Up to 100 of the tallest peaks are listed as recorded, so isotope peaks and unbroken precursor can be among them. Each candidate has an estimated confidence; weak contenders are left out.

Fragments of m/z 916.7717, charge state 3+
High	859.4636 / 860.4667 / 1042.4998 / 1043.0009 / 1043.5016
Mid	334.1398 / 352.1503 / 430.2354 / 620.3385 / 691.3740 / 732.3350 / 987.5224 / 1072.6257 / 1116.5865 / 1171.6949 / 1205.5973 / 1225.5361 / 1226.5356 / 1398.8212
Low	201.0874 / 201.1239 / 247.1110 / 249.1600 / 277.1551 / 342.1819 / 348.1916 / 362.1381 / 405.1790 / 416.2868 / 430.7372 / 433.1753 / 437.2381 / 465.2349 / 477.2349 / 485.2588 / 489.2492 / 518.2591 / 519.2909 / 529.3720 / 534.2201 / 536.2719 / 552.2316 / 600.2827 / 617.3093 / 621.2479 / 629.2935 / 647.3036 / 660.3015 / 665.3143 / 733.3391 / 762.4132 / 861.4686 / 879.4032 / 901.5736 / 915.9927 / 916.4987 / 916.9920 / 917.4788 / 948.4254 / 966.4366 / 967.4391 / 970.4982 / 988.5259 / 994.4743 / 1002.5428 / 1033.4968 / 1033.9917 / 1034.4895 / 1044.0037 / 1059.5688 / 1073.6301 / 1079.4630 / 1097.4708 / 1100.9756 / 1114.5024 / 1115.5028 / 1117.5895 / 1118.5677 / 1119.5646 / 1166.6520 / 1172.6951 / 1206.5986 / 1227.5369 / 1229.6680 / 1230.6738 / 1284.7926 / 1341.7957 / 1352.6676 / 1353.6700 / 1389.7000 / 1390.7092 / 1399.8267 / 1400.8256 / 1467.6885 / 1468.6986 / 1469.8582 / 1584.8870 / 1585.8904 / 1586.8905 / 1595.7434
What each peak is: [(201.0874, "internal-AE"), (249.1600, "internal-YI-CO"), (277.1551, "internal-YI"), (334.1398, "b3-H2O"), (342.1819, "internal-PPF"), (348.1916, "internal-YIA"), (352.1503, "b3"), (430.2354, "y9++"), (430.7372, "y9++ isotope"), (437.2381, "a4"), (465.2349, "b4"), (477.2349, "internal-YIAE"), (485.2588, "y10-H2O++"), (489.2492, "internal-PPFF"), (518.2591, "b5-H2O"), (519.2909, "y5"), (536.2719, "b5"), (617.3093, "internal-PPFFQ"), (620.3385, "y6"), (647.3036, "b6-H2O"), (665.3143, "b6"), (691.3740, "y7"), (732.3350, "internal-PPFFQD"), (733.3391, "internal-PPFFQD isotope"), (762.4132, "y8"), (859.4636, "y9"), (860.4667, "y9 isotope"), (861.4686, "y9 2nd isotope"), (970.4982, "y10-NH3"), (987.5224, "y10"), (988.5259, "y10 isotope"), (1033.4968, "y19-H2O++"), (1033.9917, "y19-NH3++"), (1034.4895, "y19-NH3++ isotope"), (1042.4998, "y19++"), (1043.0009, "y19++ isotope"), (1043.5016, "y19++ 2nd isotope"), (1044.0037, "y19++ 3rd isotope"), (1118.5677, "y11"), (1119.5646, "y11 isotope"), (1205.5973, "y12"), (1206.5986, "y12 isotope"), (1352.6676, "y13"), (1353.6700, "y13 isotope"), (1467.6885, "y14"), (1468.6986, "y14 isotope"), (1595.7434, "y15")]
Peptide call: STYIAEPPFFQDFSMQPAATSASVR (confident)
Modifications: none
Calculated monoisotopic mass: 2747.2901 Da
Precursor error: +1.1 ppm
Explained intensity: 66%
Precursor neutral mass: 2747.293 Da
Order not fixed by the main ion series: S1-Y3, P7-F10, S21-R25
Looks chimeric with: VM[Oxidation]DAGGLVSDDIIIGLVK, 2+, precursor 916.00. Ions: b2 247.1110, b3 362.1381, y4 416.2868, b4 433.1753, y5 529.3720, b7 660.3015, y10 1072.6257, y11 1171.6949, y13 1341.7957, y14 1398.8212, y15 1469.8582, y16 1584.8870

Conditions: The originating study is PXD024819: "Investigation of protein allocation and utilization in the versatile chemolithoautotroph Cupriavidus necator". Species: Cupriavidus necator H16. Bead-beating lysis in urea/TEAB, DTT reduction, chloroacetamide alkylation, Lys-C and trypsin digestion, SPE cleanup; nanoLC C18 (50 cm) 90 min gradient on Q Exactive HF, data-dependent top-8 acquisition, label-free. Conditions of this sample: strain: H16 (DSM 428); genome: GCA_000009285.2; material: whole cells; setting: chemostat steady state; medium: minimal medium, ammonium limitation (fructose carbon source); dilution rate: 0.20 per hour. Enzymatic digestion was performed using trypsin. Fragmentation: HCD; instrument: Q Exactive HF.